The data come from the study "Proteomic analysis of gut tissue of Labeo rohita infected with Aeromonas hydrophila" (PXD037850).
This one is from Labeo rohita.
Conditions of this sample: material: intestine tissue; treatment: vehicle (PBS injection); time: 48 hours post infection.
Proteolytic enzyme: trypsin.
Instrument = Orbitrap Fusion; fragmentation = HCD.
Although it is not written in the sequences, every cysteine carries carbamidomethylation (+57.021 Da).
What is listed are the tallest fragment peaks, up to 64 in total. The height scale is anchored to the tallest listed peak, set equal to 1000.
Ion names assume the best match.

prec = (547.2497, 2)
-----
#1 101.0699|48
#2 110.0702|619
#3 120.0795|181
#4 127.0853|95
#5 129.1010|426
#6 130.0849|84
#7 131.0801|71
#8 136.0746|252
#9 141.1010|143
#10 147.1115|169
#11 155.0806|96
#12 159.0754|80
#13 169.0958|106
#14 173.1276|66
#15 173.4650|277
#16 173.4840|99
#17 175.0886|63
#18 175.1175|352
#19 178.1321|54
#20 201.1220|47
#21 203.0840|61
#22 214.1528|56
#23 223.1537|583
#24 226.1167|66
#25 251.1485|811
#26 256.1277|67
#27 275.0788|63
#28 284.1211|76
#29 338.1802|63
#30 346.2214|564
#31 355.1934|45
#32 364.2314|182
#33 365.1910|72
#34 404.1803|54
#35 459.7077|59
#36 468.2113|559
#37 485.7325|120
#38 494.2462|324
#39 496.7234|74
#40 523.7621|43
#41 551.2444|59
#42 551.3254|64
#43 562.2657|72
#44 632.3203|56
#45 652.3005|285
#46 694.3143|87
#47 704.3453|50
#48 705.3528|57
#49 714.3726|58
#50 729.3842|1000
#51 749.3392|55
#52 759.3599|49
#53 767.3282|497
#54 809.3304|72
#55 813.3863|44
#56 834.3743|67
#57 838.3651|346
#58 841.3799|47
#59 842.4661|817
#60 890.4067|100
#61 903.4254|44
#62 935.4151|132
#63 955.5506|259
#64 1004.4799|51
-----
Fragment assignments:
y1 +R: 175.1175
y5: 652.3005
y6 +D: 767.3282
y7 +A: 838.3651
y8 +P: 935.4151
y8^2: 468.2113
y9^2 +G: 496.7234
b2 +TG: 159.0754
b3 +P: 256.1277
a2: 131.0801
internal GPA: 226.1167
internal PAD: 284.1211
imm F: 120.0795
Proposed sequence: TGPADTFNDR, 0.99
Calculated mass: 1092.4836 Da
Precursor mass error: +1.1 ppm
Intensity explained: 24%
Bonds covered: 6 of 9
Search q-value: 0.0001